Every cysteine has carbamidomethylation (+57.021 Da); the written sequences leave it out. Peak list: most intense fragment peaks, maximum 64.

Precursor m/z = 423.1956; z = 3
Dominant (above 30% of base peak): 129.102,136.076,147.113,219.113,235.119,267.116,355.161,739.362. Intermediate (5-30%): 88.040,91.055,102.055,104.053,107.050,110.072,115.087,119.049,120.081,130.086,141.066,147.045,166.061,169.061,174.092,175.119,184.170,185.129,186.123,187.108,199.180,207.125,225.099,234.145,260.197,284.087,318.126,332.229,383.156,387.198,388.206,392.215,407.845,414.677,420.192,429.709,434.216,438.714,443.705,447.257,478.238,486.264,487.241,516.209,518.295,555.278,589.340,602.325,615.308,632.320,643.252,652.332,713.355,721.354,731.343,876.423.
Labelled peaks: 147.113 -> y1 +K, 234.145 -> y2 +S, 392.215 -> y4 +SA, 555.278 -> y5 +Y, 652.332 -> y6 +P, 739.362 -> y7 +S, 876.423 -> y8 +H, 438.714 -> y8^2, 487.241 -> y9^2 +P, 129.102 -> y1-18, 130.086 -> y1-17, 721.354 -> y7-18, 429.709 -> y8-18^2, 478.238 -> y9-18^2, 267.116 -> a2, 104.053 -> imm(M), 110.072 -> imm(H), 136.076 -> imm(Y)
Putative peptide: YMPHSPYSASK
Match probability: 99%
Competing matches: none close
Theoretical neutral mass: 1266.5703 Da; Share of listed intensity explained: 46%; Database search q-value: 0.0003; Protein's organism: Segatella baroniae; Order not fixed by the main ion series: Y1-M2, S8-A9

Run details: The specimen is from Segatella baroniae B14. The sample: strain: B14; material: cells; medium: M2-B. The sample was digested using trypsin. Instrument and fragmentation method: Q Exactive HF, HCD.